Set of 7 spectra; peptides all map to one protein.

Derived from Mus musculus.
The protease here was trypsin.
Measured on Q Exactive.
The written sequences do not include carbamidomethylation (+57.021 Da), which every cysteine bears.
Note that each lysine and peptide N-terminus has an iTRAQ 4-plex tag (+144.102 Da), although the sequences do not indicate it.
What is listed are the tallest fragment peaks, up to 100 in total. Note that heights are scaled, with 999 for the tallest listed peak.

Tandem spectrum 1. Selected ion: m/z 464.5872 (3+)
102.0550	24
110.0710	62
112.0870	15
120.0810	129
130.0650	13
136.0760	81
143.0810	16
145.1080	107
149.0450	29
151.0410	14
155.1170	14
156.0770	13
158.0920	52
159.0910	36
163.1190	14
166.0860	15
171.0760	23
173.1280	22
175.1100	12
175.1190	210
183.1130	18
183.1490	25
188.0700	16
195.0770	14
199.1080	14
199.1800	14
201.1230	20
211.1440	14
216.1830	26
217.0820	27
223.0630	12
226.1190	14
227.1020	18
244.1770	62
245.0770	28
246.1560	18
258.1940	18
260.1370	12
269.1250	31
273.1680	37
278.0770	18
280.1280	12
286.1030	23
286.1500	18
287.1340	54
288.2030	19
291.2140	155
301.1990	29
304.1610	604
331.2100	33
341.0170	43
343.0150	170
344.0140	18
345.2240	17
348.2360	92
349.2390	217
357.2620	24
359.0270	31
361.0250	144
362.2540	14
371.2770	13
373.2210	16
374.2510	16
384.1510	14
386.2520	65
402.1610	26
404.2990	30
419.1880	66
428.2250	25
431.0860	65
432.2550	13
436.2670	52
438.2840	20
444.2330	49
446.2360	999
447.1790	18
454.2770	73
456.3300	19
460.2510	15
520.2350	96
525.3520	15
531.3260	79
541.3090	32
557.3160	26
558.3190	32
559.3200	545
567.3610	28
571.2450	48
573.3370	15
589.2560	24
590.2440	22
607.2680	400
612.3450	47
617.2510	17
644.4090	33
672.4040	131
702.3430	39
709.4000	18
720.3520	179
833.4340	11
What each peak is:
  175.12 y1 +R
  304.16 y2 +E
  419.19 y3 +D
  520.24 y4 +T
  607.27 y5 +S
  720.35 y6 +L
  833.43 y7 +L
  244.18 b1 +V
  331.21 b2 +S
  446.24 b3 +D
  559.32 b4 +L
  672.40 b5 +L
  158.09 y1-NH3
  286.15 y2-H2O
  287.13 y2-NH3
  402.16 y3-NH3
  589.26 y5-H2O
  590.24 y5-NH3
  702.34 y6-H2O
  428.23 b3-H2O
  541.31 b4-H2O
  216.18 a1
  531.33 a4
  644.41 a5
  173.13 internal LS-CO
  183.11 internal LS-H2O
  201.12 internal LS
  217.08 internal TD
  245.08 internal DE
  102.06 imm. E
  112.09 imm. R-NH3
  145.11 tag ion
Candidate peptides:
- VSDLLLSTDER | secure

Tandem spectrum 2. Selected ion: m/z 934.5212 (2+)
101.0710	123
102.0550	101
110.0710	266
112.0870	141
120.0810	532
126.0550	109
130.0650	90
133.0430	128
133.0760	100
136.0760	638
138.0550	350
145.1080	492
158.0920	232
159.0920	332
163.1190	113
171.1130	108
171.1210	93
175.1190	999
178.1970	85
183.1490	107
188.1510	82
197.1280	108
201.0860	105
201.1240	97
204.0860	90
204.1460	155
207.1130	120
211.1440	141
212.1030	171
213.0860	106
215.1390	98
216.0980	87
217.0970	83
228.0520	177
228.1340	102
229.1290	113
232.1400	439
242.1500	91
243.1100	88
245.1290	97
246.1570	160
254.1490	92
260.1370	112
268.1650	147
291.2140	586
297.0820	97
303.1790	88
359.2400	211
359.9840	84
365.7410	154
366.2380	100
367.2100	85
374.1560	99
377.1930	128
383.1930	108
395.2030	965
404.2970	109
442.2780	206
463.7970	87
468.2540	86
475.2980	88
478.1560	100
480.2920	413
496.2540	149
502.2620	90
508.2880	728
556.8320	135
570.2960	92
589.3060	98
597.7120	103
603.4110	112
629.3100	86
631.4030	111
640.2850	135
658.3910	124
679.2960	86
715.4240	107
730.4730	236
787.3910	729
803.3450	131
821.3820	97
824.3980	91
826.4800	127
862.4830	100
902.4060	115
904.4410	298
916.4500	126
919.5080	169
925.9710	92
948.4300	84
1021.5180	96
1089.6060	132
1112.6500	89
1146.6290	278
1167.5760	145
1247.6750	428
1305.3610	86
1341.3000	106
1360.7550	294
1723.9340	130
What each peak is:
  175.12 y1 +R
  246.16 y2 +A
  359.24 y3 +L
  658.39 y6 +GLE
  862.48 y8 +GF
  919.51 y9 +G
  1089.61 y11 +GL
  1146.63 y12 +G
  1247.68 y13 +T
  1360.76 y14 +I
  232.14 b1 +S
  395.20 b2 +Y
  508.29 b3 +I
  158.09 y1-NH3
  229.13 y2-NH3
  377.19 b2-H2O
  204.15 a1
  367.21 a2
  480.29 a3
  216.10 internal TGG
  228.13 internal GGL
  102.06 imm. E
  112.09 imm. R-NH3
  120.08 imm. F
  136.08 imm. Y
  145.11 tag ion
Candidate peptides:
- SYIITGGLGGFGLELAR | secure

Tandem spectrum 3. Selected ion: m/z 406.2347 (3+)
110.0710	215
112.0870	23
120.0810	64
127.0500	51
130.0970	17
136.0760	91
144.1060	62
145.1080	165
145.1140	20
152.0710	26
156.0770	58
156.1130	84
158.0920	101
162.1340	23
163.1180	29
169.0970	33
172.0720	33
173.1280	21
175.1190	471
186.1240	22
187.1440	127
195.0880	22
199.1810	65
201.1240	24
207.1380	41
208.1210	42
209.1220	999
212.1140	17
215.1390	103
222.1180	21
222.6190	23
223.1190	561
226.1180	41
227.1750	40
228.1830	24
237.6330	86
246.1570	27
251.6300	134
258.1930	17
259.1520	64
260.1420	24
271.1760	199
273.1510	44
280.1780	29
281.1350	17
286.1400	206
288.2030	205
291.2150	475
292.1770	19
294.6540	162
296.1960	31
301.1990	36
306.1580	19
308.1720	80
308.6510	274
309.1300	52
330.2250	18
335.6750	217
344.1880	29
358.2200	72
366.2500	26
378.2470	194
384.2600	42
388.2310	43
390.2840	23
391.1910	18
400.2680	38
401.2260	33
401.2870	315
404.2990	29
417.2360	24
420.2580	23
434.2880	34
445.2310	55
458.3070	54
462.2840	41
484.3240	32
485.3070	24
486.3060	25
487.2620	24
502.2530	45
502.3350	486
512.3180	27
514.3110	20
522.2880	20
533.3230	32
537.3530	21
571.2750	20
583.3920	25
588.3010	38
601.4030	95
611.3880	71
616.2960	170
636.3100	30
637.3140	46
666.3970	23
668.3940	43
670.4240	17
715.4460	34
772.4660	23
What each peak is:
  175.12 y1 +R
  288.20 y2 +L
  401.29 y3 +L
  502.34 y4 +T
  601.40 y5 +V
  715.45 y6 +N
  772.47 y7 +G
  308.17 b1 +Y
  445.23 b2 +H
  223.12 b2(2+)
  502.25 b3 +G
  251.63 b3(2+)
  616.30 b4 +N
  308.65 b4(2+)
  158.09 y1-NH3
  271.18 y2-NH3
  384.26 y3-NH3
  484.32 y4-H2O
  485.31 y4-NH3
  583.39 y5-H2O
  280.18 a1
  417.24 a2
  588.30 a4
  172.07 internal GN
  173.13 internal VT-CO
  187.14 internal TL-CO
  195.09 internal HG
  199.18 internal LL-CO
  201.12 internal VT
  215.14 internal TL
  227.18 internal LL
  309.13 internal HGN
  110.07 imm. H
  112.09 imm. R-NH3
  136.08 imm. Y
  145.11 tag ion
Candidate peptides:
- YHGNVTLLR | secure

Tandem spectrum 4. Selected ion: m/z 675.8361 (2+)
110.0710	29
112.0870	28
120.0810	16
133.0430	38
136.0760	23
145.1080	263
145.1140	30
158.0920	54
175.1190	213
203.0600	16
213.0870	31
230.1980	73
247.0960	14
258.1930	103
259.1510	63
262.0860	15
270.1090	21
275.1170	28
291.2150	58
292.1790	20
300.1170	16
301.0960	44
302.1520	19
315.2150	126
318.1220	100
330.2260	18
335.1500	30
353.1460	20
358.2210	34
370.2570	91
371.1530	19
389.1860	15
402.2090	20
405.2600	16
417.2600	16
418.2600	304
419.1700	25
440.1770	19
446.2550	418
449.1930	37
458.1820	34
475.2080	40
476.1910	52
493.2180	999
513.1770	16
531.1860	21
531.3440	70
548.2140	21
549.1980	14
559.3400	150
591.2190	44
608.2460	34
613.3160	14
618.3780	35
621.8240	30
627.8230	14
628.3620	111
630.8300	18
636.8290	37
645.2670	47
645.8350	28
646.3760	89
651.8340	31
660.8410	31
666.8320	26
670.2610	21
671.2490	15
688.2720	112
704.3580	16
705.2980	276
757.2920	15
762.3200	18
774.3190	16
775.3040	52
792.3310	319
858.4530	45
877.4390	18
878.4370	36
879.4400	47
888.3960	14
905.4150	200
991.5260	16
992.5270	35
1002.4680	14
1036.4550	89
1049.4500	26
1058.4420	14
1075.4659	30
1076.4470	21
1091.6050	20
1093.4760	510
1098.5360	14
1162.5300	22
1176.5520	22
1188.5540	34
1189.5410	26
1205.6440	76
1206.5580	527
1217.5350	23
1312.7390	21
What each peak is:
  175.12 y1 +R
  335.15 y2 +C
  493.22 y4 +GT
  608.25 y5 +D
  705.30 y6 +P
  792.33 y7 +S
  905.42 y8 +L
  1036.46 y9 +M
  1093.48 y10 +G
  258.19 b1 +L
  315.22 b2 +G
  446.26 b3 +M
  559.34 b4 +L
  646.38 b5 +S
  858.45 b7 +PD
  1176.55 b10 +GTC
  158.09 y1-NH3
  318.12 y2-NH3
  419.17 y3-NH3
  475.21 y4-H2O
  476.19 y4-NH3
  591.22 y5-NH3
  688.27 y6-NH3
  774.32 y7-H2O
  775.30 y7-NH3
  888.40 y8-NH3
  1075.47 y10-H2O
  1076.45 y10-NH3
  628.36 b5-H2O
  230.20 a1
  418.26 a3
  531.34 a4
  618.38 a5
  666.83 parent-H2O(2+)
  213.09 internal PD
  262.09 internal TC
  270.11 internal PDG
  300.12 internal SPD
  302.15 internal GML
  389.19 internal GMLS
  531.19 internal PDGTC
  112.09 imm. R-NH3
  133.04 imm. C(cam)
  145.11 tag ion
Candidate peptides:
- LGMLSPDGTCR | secure

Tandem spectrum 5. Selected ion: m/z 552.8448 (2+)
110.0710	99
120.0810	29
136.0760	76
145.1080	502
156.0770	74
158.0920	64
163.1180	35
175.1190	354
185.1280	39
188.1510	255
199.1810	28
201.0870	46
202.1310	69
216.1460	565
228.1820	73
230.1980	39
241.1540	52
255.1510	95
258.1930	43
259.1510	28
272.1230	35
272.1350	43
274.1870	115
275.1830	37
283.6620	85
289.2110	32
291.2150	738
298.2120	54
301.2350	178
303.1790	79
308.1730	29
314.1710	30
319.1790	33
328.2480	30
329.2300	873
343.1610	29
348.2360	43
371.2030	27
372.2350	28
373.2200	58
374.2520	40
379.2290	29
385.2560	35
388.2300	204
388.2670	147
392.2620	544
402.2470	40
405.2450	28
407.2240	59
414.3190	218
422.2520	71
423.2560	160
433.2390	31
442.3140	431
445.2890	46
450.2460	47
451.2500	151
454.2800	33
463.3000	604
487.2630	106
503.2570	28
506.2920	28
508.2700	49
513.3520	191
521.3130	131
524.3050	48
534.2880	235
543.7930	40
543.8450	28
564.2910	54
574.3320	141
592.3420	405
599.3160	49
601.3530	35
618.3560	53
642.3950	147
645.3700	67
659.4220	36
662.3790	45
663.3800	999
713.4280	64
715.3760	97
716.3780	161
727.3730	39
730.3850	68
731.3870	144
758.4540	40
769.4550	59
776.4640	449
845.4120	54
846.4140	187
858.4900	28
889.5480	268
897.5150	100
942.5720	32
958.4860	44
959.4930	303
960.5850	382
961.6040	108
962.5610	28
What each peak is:
  291.22 y1 +K
  392.26 y2 +T
  463.30 y3 +A
  592.34 y4 +E
  663.38 y5 +A
  776.46 y6 +I
  889.55 y7 +L
  216.15 b1 +A
  329.23 b2 +L
  442.31 b3 +I
  513.35 b4 +A
  642.40 b5 +E
  713.43 b6 +A
  274.19 y1-NH3
  374.25 y2-H2O
  445.29 y3-H2O
  574.33 y4-H2O
  645.37 y5-H2O
  758.45 y6-H2O
  188.15 a1
  301.24 a2
  414.32 a3
  543.85 parent-H2O(2+)
  185.13 internal IA
  201.09 internal AE
  272.12 internal AEA
  298.21 internal LIA
  314.17 internal IAE
  145.11 tag ion
Candidate peptides:
- ALIAEATK | secure

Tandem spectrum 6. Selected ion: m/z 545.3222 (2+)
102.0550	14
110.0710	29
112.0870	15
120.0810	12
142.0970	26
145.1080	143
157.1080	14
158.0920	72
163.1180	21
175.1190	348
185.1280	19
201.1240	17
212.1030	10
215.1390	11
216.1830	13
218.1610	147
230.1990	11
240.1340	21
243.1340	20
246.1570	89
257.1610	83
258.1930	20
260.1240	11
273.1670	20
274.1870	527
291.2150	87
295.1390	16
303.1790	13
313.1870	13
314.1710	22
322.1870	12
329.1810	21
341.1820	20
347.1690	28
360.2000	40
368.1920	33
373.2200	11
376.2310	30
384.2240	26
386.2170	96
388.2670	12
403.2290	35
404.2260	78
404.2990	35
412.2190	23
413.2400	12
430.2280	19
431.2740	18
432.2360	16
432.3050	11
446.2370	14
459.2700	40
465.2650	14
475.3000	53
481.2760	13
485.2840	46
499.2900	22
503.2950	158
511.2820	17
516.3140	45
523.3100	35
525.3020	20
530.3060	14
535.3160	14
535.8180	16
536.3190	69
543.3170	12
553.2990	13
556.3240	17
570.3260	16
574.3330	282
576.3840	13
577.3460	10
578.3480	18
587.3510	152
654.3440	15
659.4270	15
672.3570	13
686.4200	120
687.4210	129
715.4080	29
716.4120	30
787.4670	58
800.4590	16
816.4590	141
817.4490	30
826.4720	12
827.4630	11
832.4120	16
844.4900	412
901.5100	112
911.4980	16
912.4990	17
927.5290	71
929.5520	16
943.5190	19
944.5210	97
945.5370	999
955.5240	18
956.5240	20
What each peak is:
  175.12 y1 +R
  274.19 y2 +V
  403.23 y3 +E
  516.31 y4 +L
  587.35 y5 +A
  686.42 y6 +V
  787.47 y7 +T
  844.49 y8 +G
  246.16 b1 +T
  303.18 b2 +G
  404.23 b3 +T
  503.30 b4 +V
  574.33 b5 +A
  687.42 b6 +L
  816.46 b7 +E
  157.11 y1-H2O
  158.09 y1-NH3
  257.16 y2-NH3
  499.29 y4-NH3
  570.33 y5-NH3
  826.47 y8-H2O
  827.46 y8-NH3
  386.22 b3-H2O
  485.28 b4-H2O
  556.32 b5-H2O
  218.16 a1
  376.23 a3
  475.30 a4
  536.32 parent-H2O(2+)
  185.13 internal AL
  201.12 internal TV
  215.14 internal LE-CO
  243.13 internal LE
  314.17 internal ALE
  329.18 internal GTVA
  413.24 internal VALE
  102.06 imm. E
  112.09 imm. R-NH3
  145.11 tag ion
Candidate peptides:
- TGTVALEVR | secure

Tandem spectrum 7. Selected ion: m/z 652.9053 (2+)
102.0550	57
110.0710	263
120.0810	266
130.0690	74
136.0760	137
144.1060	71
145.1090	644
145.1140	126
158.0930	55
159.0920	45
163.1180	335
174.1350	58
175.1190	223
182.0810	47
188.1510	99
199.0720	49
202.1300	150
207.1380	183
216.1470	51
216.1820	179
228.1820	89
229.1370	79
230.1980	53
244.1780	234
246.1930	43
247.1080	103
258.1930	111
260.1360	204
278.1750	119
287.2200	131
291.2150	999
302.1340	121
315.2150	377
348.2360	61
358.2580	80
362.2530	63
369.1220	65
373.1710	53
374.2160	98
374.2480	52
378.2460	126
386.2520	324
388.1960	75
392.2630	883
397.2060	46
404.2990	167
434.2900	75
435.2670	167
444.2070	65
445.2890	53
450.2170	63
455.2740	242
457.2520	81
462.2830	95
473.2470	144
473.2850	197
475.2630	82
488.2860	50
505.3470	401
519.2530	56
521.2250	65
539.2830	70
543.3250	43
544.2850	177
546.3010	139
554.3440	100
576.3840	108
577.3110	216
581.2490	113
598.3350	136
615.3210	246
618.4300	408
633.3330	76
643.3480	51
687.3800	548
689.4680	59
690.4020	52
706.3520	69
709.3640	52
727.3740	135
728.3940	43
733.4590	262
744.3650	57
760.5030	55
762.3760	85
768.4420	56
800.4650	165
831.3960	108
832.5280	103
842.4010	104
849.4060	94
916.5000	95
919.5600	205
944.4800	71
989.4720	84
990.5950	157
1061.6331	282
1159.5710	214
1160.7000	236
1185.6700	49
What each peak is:
  291.22 y1 +K
  392.26 y2 +T
  505.35 y3 +I
  618.43 y4 +L
  733.46 y5 +D
  832.53 y6 +V
  919.56 y7 +S
  990.60 y8 +A
  1061.63 y9 +A
  244.18 b1 +V
  315.22 b2 +A
  386.25 b3 +A
  473.29 b4 +S
  687.38 b6 +VD
  800.47 b7 +L
  374.25 y2-H2O
  455.27 b4-H2O
  554.34 b5-H2O
  216.18 a1
  287.22 a2
  358.26 a3
  445.29 a4
  302.13 internal SVD
  373.17 internal ASVD
  145.11 tag ion
Candidate peptides:
- VAASVDLITK | secure

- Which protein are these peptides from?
  Fatty acid synthase (Fasn, P19096).